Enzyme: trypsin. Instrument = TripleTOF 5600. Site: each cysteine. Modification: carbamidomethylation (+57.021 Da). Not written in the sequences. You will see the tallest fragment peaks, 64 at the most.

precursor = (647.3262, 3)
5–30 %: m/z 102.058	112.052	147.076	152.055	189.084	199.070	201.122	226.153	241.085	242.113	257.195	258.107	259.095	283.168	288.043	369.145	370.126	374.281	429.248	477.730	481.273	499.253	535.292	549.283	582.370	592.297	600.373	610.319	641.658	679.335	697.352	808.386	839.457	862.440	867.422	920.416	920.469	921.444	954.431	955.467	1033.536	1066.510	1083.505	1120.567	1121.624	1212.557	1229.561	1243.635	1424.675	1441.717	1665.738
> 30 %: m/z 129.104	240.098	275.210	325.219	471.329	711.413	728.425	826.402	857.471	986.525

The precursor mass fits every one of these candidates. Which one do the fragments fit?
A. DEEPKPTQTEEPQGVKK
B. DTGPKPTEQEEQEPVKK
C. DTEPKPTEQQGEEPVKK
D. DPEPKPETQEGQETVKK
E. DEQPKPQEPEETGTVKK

B fits best. Ion types: b and y; matched: 3 for A, 18 for B, 6 for C, 3 for D and 3 for E.

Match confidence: near certain
Explained peaks:
471.329,y4+
857.471,y7+
826.402,b8+
986.525,y8+
129.104,y1-H2O+
275.210,y2+
240.098,int. EQ-H2O
728.425,y6+
711.413,y6-NH3+
697.352,b7+
839.457,y7-H2O+
679.335,b7-H2O+
1083.505,b10+
600.373,y5+
189.084,a2+
862.440,y15++
258.107,int. EQ
641.658,precursor-NH3+++
808.386,b8-H2O+
549.283,y9-NH3++
199.070,b2-H2O+
499.253,b5+
582.370,y5-H2O+
1424.675,y12-NH3+
259.095,int. EE
374.281,y3+
429.248,y7++
477.730,b9++
1212.557,b11+
1441.717,y12+
1243.635,y10+
1665.738,b15+